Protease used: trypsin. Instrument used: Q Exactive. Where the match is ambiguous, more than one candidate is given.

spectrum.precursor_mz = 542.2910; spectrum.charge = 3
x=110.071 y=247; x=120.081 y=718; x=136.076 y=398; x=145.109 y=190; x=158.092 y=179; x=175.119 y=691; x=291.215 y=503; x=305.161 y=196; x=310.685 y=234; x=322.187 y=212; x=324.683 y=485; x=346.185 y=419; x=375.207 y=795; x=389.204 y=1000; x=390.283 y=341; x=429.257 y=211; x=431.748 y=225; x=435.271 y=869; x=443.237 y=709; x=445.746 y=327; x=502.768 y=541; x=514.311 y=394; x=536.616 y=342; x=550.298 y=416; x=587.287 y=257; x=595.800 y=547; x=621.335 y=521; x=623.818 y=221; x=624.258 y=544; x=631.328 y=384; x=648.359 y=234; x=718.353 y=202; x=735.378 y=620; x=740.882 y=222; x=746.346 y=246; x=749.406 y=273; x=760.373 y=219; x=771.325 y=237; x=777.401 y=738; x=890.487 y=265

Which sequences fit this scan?
1. [+144.1021]-ARFEELNADLFR [0.99]

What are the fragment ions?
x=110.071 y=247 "n/a"; x=120.081 y=718 "imm F"; x=136.076 y=398 "n/a"; x=145.109 y=190 "whole tag"; x=158.092 y=179 "y1-NH3"; x=175.119 y=691 "y1"; x=291.215 y=503 "n/a"; x=305.161 y=196 "y2-NH3"; x=310.685 y=234 "n/a"; x=322.187 y=212 "y2"; x=324.683 y=485 "b4++"; x=346.185 y=419 "n/a"; x=375.207 y=795 "n/a"; x=389.204 y=1000 "b5++"; x=390.283 y=341 "n/a"; x=429.257 y=211 "n/a"; x=431.748 y=225 "n/a"; x=435.271 y=869 "y3"; x=443.237 y=709 "n/a"; x=445.746 y=327 "b6++"; x=502.768 y=541 "b7++"; x=514.311 y=394 "n/a"; x=536.616 y=342 "parent-NH3+++"; x=550.298 y=416 "y4"; x=587.287 y=257 "b9-NH3++"; x=595.800 y=547 "b9++"; x=621.335 y=521 "y5"; x=623.818 y=221 "n/a"; x=624.258 y=544 "n/a"; x=631.328 y=384 "b4-NH3"; x=648.359 y=234 "b4"; x=718.353 y=202 "y6-NH3"; x=735.378 y=620 "y6"; x=740.882 y=222 "n/a"; x=746.346 y=246 "n/a"; x=749.406 y=273 "a5"; x=760.373 y=219 "b5-NH3"; x=771.325 y=237 "n/a"; x=777.401 y=738 "b5"; x=890.487 y=265 "b6"

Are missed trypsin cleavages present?
The missed-cleavage count is 1, with no cut after R2.

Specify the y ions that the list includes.
y1, y2, y3, y4, y5 and y6.

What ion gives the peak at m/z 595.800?
The peak at m/z 595.800 is b9++: the first 9 residues (ARFEELNAD), charge 2+.